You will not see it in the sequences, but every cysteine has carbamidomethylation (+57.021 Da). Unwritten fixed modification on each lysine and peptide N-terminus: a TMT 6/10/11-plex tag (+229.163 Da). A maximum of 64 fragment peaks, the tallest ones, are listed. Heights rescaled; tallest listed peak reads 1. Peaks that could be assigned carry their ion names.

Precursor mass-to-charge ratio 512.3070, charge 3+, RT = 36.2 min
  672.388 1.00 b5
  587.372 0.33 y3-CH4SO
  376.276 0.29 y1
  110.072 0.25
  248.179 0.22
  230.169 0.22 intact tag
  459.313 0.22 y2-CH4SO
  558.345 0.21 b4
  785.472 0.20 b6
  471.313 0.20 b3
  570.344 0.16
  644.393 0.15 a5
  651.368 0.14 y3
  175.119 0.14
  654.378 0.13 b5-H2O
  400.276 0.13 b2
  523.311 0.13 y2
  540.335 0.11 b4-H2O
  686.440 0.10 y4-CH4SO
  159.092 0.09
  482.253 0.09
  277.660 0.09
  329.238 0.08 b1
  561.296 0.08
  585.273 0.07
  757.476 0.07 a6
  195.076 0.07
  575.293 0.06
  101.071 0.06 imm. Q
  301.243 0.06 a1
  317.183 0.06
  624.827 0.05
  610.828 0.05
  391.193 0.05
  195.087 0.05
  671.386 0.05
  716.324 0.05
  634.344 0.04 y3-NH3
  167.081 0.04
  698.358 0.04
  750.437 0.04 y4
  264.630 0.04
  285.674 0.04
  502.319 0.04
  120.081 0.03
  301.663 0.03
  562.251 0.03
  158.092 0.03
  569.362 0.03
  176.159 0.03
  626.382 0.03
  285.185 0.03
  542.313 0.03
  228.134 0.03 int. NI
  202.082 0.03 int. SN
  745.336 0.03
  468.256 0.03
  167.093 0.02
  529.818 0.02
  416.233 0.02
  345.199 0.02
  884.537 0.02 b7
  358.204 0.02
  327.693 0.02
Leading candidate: VAASNIVQM(ox)K
How sure: secure, 99%
Elemental formula: C61[13C]8H121N15[15N]2O19S | Calculated monoisotopic mass: 1533.8954 Da | Error: +2.4 ppm | Matched intensity: 63% | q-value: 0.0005 | Species: Homo sapiens | Neutral mass: 1533.899 Da | Order taken from the database: none

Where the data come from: The sample was prepared from Homo sapiens. The sample: strain: A549; material: cells; time: 3 days after transfection; medium: DMEM with 10% fetal calf serum; mixed conditions: siControl and siKMT9alpha knock-down, 4 replicates each. The proteins had been digested by trypsin. Tandem mass spectra were obtained on Q Exactive by means of HCD fragmentation.